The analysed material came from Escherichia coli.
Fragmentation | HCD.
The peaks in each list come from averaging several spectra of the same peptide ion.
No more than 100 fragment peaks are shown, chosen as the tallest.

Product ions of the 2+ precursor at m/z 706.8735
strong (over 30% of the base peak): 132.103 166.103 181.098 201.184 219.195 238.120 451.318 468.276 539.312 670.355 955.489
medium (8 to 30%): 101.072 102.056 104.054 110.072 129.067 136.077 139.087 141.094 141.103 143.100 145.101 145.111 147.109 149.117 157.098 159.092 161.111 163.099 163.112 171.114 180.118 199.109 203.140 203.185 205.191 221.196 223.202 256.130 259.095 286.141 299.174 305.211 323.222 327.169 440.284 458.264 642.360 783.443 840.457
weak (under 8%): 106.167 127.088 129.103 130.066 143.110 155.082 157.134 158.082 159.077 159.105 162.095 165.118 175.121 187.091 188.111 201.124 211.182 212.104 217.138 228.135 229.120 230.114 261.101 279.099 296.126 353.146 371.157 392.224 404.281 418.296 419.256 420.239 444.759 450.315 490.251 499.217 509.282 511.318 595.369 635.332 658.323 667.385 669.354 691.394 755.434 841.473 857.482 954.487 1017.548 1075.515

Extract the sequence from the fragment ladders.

The precursor sits at m/z 706.8735 with charge 2+, so the neutral mass is 1411.732 Da.

y ions: C-terminus first, starting mass water plus a proton (19.018):
y1 132.103: +113.085 = L/I
y2 203.140: +71.037 = A
y ion 458.264: +255.124 = a gap of unknown composition
What is left from the last y ion to MH+: 954.48 = a gap of unknown composition

For the b series, read from the N-terminus and start from a proton (1.007):
b1 468.276: +467.269 = Y with the terminal +304.21
b2 539.312: +71.036 = A
b3 670.355: +131.043 = M
b4 783.443: +113.088 = L/I
b5 840.457: +57.014 = G
b6 955.489: +115.032 = D

Partial sequence: (itraq8)-YAMLGD[gap 255.124]AL. L = Leu or Ile.

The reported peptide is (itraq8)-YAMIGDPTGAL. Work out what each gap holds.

The gap of 255.124 is PTG, calculated 255.122.
Whole peptide: calculated 1411.732 Da, measured 1411.732.

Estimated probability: 99%
Peak assignments:
104.054  imm(M)
132.103  y1
136.077  imm(Y)
203.140  y2
212.104  TGA-18 internal
230.114  TGA internal
238.120  PTG-18 internal
256.130  PTG internal
286.141  IGD internal
305.211  tag ion
327.169  PTGA internal
371.157  GDPT internal
440.284  a1
458.264  y5
468.276  b1
511.318  a2
539.312  b2
642.360  a3
670.355  b3
755.434  a4
783.443  b4
840.457  b5
841.473  b5 isotope
955.489  b6